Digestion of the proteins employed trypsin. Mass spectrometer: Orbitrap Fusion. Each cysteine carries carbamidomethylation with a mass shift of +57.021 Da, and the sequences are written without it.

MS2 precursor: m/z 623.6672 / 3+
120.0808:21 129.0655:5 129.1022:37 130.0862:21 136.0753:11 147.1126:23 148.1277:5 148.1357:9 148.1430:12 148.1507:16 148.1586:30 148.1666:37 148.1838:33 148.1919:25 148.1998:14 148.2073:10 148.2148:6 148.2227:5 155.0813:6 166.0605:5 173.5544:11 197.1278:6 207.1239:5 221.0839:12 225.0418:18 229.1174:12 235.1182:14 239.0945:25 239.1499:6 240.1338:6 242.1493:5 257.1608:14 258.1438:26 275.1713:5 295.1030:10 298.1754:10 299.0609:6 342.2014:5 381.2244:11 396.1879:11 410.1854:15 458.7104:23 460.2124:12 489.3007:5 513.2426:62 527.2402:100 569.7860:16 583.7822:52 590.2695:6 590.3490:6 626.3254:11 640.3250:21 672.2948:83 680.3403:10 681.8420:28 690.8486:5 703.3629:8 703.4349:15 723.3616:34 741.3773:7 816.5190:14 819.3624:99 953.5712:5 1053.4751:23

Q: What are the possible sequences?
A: {"SSERPDFPHLLTTLQK": "very strong"}

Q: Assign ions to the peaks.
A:
120.0808,immonium F
129.1022,y1-H2O
130.0862,y1-NH3
147.1126,y1
207.1239,int(PH-CO)
235.1182,int(PH)
242.1493,int(LQ)
257.1608,y2-H2O
258.1438,y2-NH3
275.1713,y2
410.1854,b7++
458.7104,b8++
460.2124,b4
489.3007,y4
527.2402,b9++
583.7822,b10++
590.3490,y5
640.3250,b11++
672.2948,b6
681.8420,b12-H2O++
690.8486,b12++
703.4349,y6
741.3773,b13++
816.5190,y7
819.3624,b7
953.5712,y8
1053.4751,b9

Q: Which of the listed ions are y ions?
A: y1, y2, y4, y5, y6, y7 and y8.

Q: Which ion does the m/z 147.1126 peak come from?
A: Peak m/z 147.1126 -> y1: the last residue (K), charge 1+.

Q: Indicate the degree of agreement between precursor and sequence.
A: Expected m/z 623.6670; deviation +0.3 ppm.